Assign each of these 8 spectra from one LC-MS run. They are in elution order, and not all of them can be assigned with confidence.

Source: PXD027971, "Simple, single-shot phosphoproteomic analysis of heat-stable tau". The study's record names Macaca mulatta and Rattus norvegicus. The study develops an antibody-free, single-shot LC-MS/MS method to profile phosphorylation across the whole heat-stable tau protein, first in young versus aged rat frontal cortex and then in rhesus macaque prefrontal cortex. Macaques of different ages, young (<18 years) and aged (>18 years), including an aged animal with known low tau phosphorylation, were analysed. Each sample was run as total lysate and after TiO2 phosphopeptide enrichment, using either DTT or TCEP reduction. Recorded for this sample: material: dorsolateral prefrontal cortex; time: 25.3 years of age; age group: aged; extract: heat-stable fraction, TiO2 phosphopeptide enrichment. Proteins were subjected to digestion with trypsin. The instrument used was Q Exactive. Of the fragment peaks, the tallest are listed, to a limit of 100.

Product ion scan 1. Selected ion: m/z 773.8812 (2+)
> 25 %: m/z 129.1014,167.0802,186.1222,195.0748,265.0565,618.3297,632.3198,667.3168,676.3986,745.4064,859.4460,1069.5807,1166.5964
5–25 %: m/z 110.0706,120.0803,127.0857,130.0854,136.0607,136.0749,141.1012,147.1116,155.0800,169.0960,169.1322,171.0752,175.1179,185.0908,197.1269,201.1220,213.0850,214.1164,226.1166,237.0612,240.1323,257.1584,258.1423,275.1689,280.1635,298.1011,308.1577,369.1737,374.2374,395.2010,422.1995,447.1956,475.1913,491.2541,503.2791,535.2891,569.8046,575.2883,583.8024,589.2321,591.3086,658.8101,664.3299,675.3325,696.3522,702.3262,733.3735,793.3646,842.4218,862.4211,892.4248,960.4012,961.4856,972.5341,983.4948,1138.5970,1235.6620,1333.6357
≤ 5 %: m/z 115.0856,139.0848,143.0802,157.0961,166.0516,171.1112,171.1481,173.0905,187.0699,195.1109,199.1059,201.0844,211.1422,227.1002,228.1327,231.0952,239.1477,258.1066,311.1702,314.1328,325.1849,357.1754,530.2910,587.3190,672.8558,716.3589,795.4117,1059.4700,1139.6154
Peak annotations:
* 147.1116 = y1 +K
* 275.1689 = y2 +Q
* 374.2374 = y3 +V
* 503.2791 = y4 +E
* 632.3198 = y5 +E
* 745.4064 = y6 +L
* 859.4460 = y7 +N
* 972.5341 = y8 +L
* 1069.5807 = y9 +P
* 535.2891 = y9 2+
* 1333.6357 = y11 +PS[+79.9663]
* 667.3168 = y11 2+
* 214.1164 = b2 +NV
* 311.1702 = b3 +P
* 129.1014 = y1-H2O
* 130.0854 = y1-NH3
* 257.1584 = y2-H2O
* 258.1423 = y2-NH3
* 842.4218 = y7-NH3
* 1138.5970 = y10-H3PO4
* 569.8046 = y10-H3PO4 2+
* 1235.6620 = y11-H3PO4
* 618.3297 = y11-H3PO4 2+
* 658.8101 = y11-NH3 2+
* 186.1222 = a2
* 169.1322 = int(VP-CO)
* 197.1269 = int(VP)
* 211.1422 = int(PL)
* 228.1327 = int(LN)
* 237.0612 = int(PS[+79.9663]-CO)
* 265.0565 = int(PS[+79.9663])
* 325.1849 = int(PLN)
* 357.1754 = int(NLE)
* 475.1913 = int(PS[+79.9663]PL)
* 589.2321 = int(PS[+79.9663]PLN)
* 696.3522 = int(PLNLEE)
Hits:
* NVPS[+79.9663]PLNLEEVQK 99%

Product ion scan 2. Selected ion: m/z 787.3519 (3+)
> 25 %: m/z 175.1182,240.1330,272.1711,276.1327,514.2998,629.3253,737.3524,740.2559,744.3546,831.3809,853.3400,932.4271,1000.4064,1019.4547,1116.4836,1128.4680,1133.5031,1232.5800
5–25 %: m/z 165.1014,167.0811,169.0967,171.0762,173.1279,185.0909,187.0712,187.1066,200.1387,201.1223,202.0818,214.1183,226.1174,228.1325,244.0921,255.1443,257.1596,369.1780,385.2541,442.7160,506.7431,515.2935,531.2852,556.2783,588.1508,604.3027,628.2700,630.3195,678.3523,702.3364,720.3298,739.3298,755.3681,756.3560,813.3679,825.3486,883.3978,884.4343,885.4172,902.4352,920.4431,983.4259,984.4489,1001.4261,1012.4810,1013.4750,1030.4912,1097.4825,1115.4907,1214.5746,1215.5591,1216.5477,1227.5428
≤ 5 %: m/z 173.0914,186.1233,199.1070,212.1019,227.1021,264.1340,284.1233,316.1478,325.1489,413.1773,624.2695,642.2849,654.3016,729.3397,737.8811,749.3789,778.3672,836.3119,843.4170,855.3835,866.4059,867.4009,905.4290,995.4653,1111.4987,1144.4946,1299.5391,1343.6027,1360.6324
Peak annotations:
* 175.1182 = y1 +R
* 272.1711 = y2 +P
* 385.2541 = y3 +I
* 514.2998 = y4 +E
* 629.3253 = y5 +D
* 744.3546 = y6 +D
* 831.3809 = y7 +S
* 932.4271 = y8 +T
* 1019.4547 = y9 +S
* 1133.5031 = y10 +N
* 1232.5800 = y11 +V
* 1360.6324 = y12 +Q
* 1116.4836 = y19 2+
* 257.1596 = b2 +KQ
* 740.2559 = b6
* 853.3400 = b7 +L
* 1000.4064 = b8 +F
* 1128.4680 = b9 +Q
* 1227.5428 = b10 +V
* 255.1443 = y2-NH3
* 813.3679 = y7-H2O
* 1115.4907 = y10-H2O
* 1214.5746 = y11-H2O
* 1215.5591 = y11-NH3
* 1343.6027 = y12-NH3
* 240.1330 = b2-NH3
* 264.1340 = b5-H3PO4 2+
* 642.2849 = b6-H3PO4
* 755.3681 = b7-H3PO4
* 836.3119 = b7-NH3
* 902.4352 = b8-H3PO4
* 1030.4912 = b9-H3PO4
* 825.3486 = a7
* 186.1233 = int(VN-CO)
* 200.1387 = int(QV-CO)
* 202.0818 = int(SN)
* 214.1183 = int(VN)
* 228.1325 = int(QV)
* 276.1327 = int(FQ)
Hits:
* KQS[+79.9663]SNDLFQVNSTSDDEIPR 50%
* KQSS[+79.9663]NDLFQVNSTSDDEIPR 50%
Too few site-determining ions to place the modification firmly.

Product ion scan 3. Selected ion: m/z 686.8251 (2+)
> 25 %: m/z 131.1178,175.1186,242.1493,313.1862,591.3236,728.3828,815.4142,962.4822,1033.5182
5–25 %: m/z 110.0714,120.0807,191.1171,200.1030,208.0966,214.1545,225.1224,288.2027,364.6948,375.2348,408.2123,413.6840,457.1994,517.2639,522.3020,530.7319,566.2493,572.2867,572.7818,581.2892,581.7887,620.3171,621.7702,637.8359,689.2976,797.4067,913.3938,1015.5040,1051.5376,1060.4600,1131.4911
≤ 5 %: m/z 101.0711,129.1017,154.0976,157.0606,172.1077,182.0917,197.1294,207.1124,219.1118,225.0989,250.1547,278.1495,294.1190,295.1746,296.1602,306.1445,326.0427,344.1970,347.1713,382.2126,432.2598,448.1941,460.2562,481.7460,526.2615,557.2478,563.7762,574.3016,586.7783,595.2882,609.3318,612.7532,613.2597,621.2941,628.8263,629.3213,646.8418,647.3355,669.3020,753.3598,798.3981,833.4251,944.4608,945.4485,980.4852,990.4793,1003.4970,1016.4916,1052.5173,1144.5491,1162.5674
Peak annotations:
* 175.1186 = y1 +R
* 288.2027 = y2 +I
* 375.2348 = y3 +S
* 522.3020 = y4 +F
* 689.2976 = y5 +S[+79.9663]
* 413.6840 = y6 2+ +H
* 913.3938 = y7 +S
* 457.1994 = y7 2+
* 1060.4600 = y8 +F
* 530.7319 = y8 2+
* 1131.4911 = y9 +A
* 566.2493 = y9 2+
* 242.1493 = b2 +LQ
* 313.1862 = b3 +A
* 460.2562 = b4 +F
* 591.3236 = y5-H3PO4
* 728.3828 = y6-H3PO4
* 364.6948 = y6-H3PO4 2+
* 815.4142 = y7-H3PO4
* 408.2123 = y7-H3PO4 2+
* 448.1941 = y7-H2O 2+
* 962.4822 = y8-H3PO4
* 481.7460 = y8-H3PO4 2+
* 1033.5182 = y9-H3PO4
* 517.2639 = y9-H3PO4 2+
* 557.2478 = y9-H2O 2+
* 581.2892 = y10-H3PO4 2+
* 621.7702 = y10-NH3 2+
* 225.1224 = b2-NH3
* 295.1746 = b3-H2O
* 296.1602 = b3-NH3
* 753.3598 = b7-H3PO4
* 214.1545 = a2
* 432.2598 = a4
* 637.8359 = parent-H3PO4 2+
* 172.1077 = int(QA-CO)
* 191.1171 = int(AF-CO)
* 200.1030 = int(QA)
* 219.1118 = int(AF)
* 225.0989 = int(SH)
* 306.1445 = int(AFS)
* 347.1713 = int(QAF)
* 101.0711 = immonium Q
* 110.0714 = immonium H
* 120.0807 = immonium F
Hits:
* LQAFSHS[+79.9663]FSIR 99%

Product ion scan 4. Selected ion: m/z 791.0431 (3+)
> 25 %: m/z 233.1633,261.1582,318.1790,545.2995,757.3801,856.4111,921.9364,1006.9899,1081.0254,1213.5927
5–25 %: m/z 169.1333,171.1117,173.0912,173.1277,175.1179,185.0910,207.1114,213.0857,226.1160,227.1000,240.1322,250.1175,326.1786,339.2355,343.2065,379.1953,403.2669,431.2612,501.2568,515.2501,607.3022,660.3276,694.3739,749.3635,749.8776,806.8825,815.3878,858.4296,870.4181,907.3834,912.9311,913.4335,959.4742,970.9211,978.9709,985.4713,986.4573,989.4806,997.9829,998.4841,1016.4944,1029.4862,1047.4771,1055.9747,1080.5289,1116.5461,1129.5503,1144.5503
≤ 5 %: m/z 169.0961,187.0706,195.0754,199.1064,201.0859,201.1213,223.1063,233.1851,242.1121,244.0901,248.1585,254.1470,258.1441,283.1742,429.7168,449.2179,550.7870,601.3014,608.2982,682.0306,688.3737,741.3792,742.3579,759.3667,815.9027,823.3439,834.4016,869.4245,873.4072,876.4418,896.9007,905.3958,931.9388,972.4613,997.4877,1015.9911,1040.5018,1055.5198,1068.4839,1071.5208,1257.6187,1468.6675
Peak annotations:
* 175.1179 = y1 +R
* 343.2065 = y3 +PA
* 545.2995 = y5 +TT
* 660.3276 = y6 +D
* 757.3801 = y7 +P
* 379.1953 = y7 2+
* 858.4296 = y8 +T
* 429.7168 = y8 2+
* 959.4742 = y9 +T
* 1016.4944 = y10 +G
* 1144.5503 = y11 +Q
* 905.3958 = y16 2+
* 970.9211 = y17 2+ +M
* 1055.9747 = y19 2+ +GL
* 261.1582 = b2 +IF
* 318.1790 = b3 +G
* 431.2612 = b4 +L
* 326.1786 = y3-NH3
* 998.4841 = y10-H2O
* 749.3635 = y14-H3PO4 2+
* 806.8825 = y15-H3PO4 2+
* 856.4111 = y16-H3PO4 2+
* 921.9364 = y17-H3PO4 2+
* 1006.9899 = y19-H3PO4 2+
* 1080.5289 = y20-H3PO4 2+
* 233.1633 = a2
* 403.2669 = a4
* 169.0961 = int(PA)
* 171.1117 = int(GL)
* 185.0910 = int(PD-CO)
* 199.1064 = int(TP)
* 213.0857 = int(PD)
* 449.2179 = int(FGLM)
* 1081.0254 = y20-H3PO4 2+ 13C
Hits:
* IFGLMVDRQS[+79.9663]QGTTPDTTPAR 99%

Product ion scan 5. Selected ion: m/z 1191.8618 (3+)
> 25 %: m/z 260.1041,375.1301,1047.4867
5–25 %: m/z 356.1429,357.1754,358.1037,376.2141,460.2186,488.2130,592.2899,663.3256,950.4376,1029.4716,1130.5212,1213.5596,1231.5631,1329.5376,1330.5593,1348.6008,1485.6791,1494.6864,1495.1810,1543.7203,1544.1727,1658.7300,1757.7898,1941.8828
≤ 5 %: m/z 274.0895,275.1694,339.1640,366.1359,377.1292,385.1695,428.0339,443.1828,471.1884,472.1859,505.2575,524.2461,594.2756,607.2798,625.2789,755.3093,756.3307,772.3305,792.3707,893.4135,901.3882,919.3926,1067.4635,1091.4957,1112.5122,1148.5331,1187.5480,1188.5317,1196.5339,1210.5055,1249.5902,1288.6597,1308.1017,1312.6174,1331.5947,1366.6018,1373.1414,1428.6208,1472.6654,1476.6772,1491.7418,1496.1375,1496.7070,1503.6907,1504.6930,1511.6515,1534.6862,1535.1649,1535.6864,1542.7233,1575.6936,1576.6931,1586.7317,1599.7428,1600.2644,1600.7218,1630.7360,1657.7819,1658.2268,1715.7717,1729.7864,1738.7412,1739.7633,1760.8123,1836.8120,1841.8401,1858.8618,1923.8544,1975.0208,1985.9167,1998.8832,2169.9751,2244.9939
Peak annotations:
* 275.1694 = y2 +QK
* 376.2141 = y3 +T
* 505.2575 = y4 +E
* 592.2899 = y5 +S
* 663.3256 = y6 +A
* 792.3707 = y7 +E
* 893.4135 = y8 +T
* 950.4376 = y9 +G
* 1047.4867 = y10 +P
* 524.2461 = y10 2+
* 1329.5376 = y12 +TT[+79.9663]
* 1428.6208 = y13 +V
* 1575.6936 = y14 +F
* 1738.7412 = y15 +Y
* 260.1041 = b2 +MQ
* 375.1301 = b3 +D
* 488.2130 = b4 +L
* 2244.9939 = b18
* 1029.4716 = y10-H2O
* 1130.5212 = y11-H3PO4
* 1231.5631 = y12-H3PO4
* 1067.4635 = y18-H2O 2+
* 1494.6864 = y26-H3PO4 2+
* 358.1037 = b3-NH3
* 471.1884 = b4-NH3
* 460.2186 = a4
* 356.1429 = int(PEE)
* 357.1754 = int(QDL)
* 385.1695 = int(PGTE)
* 1495.1810 = y26-H3PO4 2+ 13C
* 1576.6931 = y14 13C
Hits:
* MQDLPEESSLEYRQEYFVTT[+79.9663]PGTEASETQK 50%
* MQDLPEESSLEYRQEYFVT[+79.9663]TPGTEASETQK 45%
Too few site-determining ions to place the modification firmly.

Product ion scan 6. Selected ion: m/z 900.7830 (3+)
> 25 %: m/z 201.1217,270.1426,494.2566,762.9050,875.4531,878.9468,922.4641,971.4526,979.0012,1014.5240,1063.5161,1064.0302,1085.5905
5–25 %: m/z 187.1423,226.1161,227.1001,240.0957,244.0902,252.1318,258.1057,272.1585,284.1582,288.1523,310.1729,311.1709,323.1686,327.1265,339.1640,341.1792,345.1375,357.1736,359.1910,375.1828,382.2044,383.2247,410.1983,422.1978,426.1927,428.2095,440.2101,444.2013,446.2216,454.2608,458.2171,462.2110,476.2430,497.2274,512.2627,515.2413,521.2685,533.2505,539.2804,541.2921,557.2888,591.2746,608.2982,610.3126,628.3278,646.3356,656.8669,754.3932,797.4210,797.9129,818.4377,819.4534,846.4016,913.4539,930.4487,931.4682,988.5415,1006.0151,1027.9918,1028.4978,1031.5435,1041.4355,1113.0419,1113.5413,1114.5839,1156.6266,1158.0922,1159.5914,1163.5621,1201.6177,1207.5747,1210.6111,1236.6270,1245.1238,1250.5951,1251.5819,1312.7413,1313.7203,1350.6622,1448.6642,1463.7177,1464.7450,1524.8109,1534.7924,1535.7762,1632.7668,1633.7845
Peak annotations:
* 310.1729 = y2 +YK
* 494.2566 = y4 +PS
* 608.2982 = y5 +N
* 818.4377 = y7 +PL
* 875.4531 = y8 +G
* 988.5415 = y9 +L
* 1085.5905 = y10 +P
* 1156.6266 = y11 +A
* 1312.7413 = y12 +R
* 656.8669 = y12 2+
* 1524.8109 = y14 +PD
* 762.9050 = y14 2+
* 846.4016 = y15 2+ +S[+79.9663]
* 971.4526 = y17 2+ +SY
* 1027.9918 = y18 2+ +I
* 1063.5161 = y19 2+ +A
* 1113.0419 = y20 2+ +V
* 1163.5621 = y21 2+ +T
* 1250.5951 = y23 2+ +SS
* 201.1217 = b2 +LS
* 288.1523 = b3 +S
* 375.1828 = b4 +S
* 646.3356 = b7 +TVA
* 476.2430 = y4-H2O
* 591.2746 = y5-NH3
* 754.3932 = y14-NH3 2+
* 797.4210 = y15-H3PO4 2+
* 878.9468 = y16-H3PO4 2+
* 922.4641 = y17-H3PO4 2+
* 979.0012 = y18-H3PO4 2+
* 1014.5240 = y19-H3PO4 2+
* 1114.5839 = y21-H3PO4 2+
* 1158.0922 = y22-H3PO4 2+
* 1201.6177 = y23-H3PO4 2+
* 1245.1238 = y24-H3PO4 2+
* 270.1426 = b3-H2O
* 357.1736 = b4-H2O
* 458.2171 = b5-H2O
* 557.2888 = b6-H2O
* 628.3278 = b7-H2O
* 1350.6622 = parent 2+
* 272.1585 = int(TVA)
* 359.1910 = int(STVA)
* 382.2044 = int(GPLN)
* 1028.4978 = y18 2+ 13C
* 1113.5413 = y20 2+ 13C
Hits:
* LSSSTVAISYS[+79.9663]PDRAPLGPLNPSYK 99%

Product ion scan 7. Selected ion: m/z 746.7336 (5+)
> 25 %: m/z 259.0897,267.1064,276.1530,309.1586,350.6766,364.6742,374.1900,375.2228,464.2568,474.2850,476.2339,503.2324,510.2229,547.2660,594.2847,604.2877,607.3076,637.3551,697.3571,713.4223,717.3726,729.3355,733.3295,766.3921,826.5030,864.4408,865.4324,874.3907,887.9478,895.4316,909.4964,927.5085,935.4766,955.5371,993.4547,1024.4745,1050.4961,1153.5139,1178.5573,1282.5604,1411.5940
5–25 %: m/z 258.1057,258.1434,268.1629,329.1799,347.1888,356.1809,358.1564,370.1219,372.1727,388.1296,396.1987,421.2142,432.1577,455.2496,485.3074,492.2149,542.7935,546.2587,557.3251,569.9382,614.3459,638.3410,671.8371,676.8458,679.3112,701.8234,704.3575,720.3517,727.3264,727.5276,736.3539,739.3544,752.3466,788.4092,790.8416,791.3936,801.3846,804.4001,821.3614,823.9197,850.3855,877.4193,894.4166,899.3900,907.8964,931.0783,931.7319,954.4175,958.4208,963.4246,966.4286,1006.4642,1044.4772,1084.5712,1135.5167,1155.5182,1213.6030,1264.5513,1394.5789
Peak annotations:
* 347.1888 = y3 +EAK
* 476.2339 = y4 +E
* 547.2660 = y5 +A
* 604.2877 = y6 +G
* 717.3726 = y7 +L
* 864.4408 = y8 +F
* 935.4766 = y9 +A
* 1050.4961 = y10 +D
* 594.2847 = y11 2+ +H
* 733.3295 = y13 2+ +YD
* 790.8416 = y14 2+ +D
* 907.8964 = y16 2+ +SF
* 374.1900 = b3 +VHH
* 503.2324 = b4 +E
* 364.6742 = b6 2+ +PQ
* 421.2142 = b7 2+ +L
* 958.4208 = b16 2+
* 329.1799 = y3-H2O
* 350.6766 = y7-NH3 2+
* 356.1809 = b3-H2O
* 258.1057 = int(GAE)
* 492.2149 = int(HEPQ)
Hits:
* VHHEPQLS[+79.9663]DKVHNDAQSFDYDHDAFLGAEEAK 85%
* VHHEPQLSDKVHNDAQS[+79.9663]FDYDHDAFLGAEEAK 10%
Too few site-determining ions to place the modification firmly.

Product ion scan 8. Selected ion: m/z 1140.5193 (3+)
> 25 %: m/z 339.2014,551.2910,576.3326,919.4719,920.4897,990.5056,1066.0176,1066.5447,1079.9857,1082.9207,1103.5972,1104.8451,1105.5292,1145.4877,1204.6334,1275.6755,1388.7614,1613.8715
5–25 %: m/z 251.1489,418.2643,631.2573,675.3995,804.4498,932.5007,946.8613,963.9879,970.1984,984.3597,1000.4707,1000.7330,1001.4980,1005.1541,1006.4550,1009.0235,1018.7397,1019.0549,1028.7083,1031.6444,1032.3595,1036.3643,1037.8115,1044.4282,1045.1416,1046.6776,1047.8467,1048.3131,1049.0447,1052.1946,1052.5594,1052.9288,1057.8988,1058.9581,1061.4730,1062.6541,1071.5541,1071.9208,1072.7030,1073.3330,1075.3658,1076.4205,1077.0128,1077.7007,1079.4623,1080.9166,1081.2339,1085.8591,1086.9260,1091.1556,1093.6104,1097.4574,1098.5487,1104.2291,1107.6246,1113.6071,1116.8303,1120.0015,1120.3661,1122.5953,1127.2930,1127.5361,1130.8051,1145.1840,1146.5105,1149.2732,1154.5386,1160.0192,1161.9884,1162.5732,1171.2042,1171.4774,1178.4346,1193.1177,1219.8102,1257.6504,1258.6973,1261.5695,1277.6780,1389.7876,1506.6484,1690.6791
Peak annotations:
* 418.2643 = y4
* 576.3326 = y6 +SA
* 675.3995 = y7 +V
* 804.4498 = y8 +E
* 919.4719 = y9 +D
* 990.5056 = y10 +A
* 1103.5972 = y11 +L
* 1204.6334 = y12 +T
* 1275.6755 = y13 +A
* 1388.7614 = y14 +L
* 1613.8715 = y16 +PQ
* 251.1489 = b2 +HL
* 551.2910 = b5 +SNV
* 1257.6504 = y13-H2O
* 1120.0015 = y21-H2O 2+
* 1145.4877 = b11-H2O
* 631.2573 = b12-NH3 2+
* 339.2014 = int(PQL)
Hits:
* HLSNVSS[+79.9663]TGSIDM[+15.9949]VDS[+79.9663]PQLATLADEVSASLAK 15%
* HLSNVSS[+79.9663]TGS[+79.9663]IDM[+15.9949]VDSPQLATLADEVSASLAK 10%
* HLSNVS[+79.9663]STGSIDM[+15.9949]VDS[+79.9663]PQLATLADEVSASLAK 10%
* HLSNVS[+79.9663]STGS[+79.9663]IDM[+15.9949]VDSPQLATLADEVSASLAK 10%
* something unlisted 55%
Too few site-determining ions to place the modification firmly.